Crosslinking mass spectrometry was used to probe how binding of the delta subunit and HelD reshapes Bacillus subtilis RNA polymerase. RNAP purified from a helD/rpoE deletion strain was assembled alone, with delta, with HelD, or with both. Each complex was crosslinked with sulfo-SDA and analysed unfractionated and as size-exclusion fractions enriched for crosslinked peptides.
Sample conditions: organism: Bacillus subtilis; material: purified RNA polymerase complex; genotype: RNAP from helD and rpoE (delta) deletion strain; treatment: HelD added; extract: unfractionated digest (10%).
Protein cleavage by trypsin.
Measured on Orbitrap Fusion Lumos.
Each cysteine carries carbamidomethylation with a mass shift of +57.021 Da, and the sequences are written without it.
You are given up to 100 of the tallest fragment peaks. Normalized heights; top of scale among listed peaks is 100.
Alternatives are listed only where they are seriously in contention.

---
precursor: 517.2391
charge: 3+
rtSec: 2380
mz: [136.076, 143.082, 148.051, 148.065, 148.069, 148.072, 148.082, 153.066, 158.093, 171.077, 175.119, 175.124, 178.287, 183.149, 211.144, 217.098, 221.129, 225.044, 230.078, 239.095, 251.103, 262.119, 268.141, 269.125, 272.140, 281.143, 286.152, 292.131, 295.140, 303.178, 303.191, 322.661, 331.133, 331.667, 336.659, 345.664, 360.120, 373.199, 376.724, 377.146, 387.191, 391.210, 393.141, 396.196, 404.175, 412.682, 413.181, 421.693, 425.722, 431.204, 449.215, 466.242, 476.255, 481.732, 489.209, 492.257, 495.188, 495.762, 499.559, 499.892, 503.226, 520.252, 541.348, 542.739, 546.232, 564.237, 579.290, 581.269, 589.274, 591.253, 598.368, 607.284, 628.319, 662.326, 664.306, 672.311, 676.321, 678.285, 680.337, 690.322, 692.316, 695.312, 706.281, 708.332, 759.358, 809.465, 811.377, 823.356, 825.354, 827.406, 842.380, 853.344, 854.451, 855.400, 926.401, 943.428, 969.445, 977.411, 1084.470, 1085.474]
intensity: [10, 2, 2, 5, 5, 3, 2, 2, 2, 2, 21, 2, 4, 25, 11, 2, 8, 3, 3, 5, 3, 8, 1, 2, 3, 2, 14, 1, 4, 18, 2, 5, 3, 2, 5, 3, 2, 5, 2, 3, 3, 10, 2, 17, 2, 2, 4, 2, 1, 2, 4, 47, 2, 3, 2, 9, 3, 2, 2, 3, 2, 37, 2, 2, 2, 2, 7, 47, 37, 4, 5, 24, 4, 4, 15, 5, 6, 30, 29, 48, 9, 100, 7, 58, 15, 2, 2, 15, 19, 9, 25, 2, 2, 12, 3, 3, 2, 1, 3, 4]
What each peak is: 695.312 y5+ | 708.332 b6+ | 690.322 b6-H2O+ | 581.269 y4+ | 466.242 y3+ | 589.274 b5-H2O+ | 520.252 b4+ | 678.285 y5-NH3+ | 680.337 a6+ | 842.380 y6+ | 607.284 b5+ | 175.119 y1+ | 825.354 y6-NH3+ | 303.178 y2+ | 286.152 y2-NH3+ | 855.400 b7+ | 391.210 b3+ | 136.076 imm Y | 827.406 a7+ | 492.257 a4+ | 262.119 internal-FN | 579.290 a5+ | 373.199 b3-H2O+ | 1085.474 b9+ M+1 | 413.181 y6-NH3++ | 449.215 y3-NH3+ | 295.140 b5-H2O++ | 230.078 internal-ND | 345.664 b6-H2O++ | 1084.470 b9+ | 377.146 internal-FND | 943.428 y7+ | 926.401 y7-NH3+ | 393.141 internal-NDY | 158.093 y1-NH3+ | 542.739 b9++ | 421.693 y6++ | 564.237 y4-NH3+ | 503.226 b4-NH3+ | 969.445 b8+ | 292.131 internal-YQ
Possible sequences: {"RFSESTFNDYQR": "99%"}
Modified residues: none
Molecular formula: C67H96N20O23
Calculated monoisotopic mass: 1548.6957 Da
Share of listed intensity explained: 72%
Cleavages seen: 9 of 11
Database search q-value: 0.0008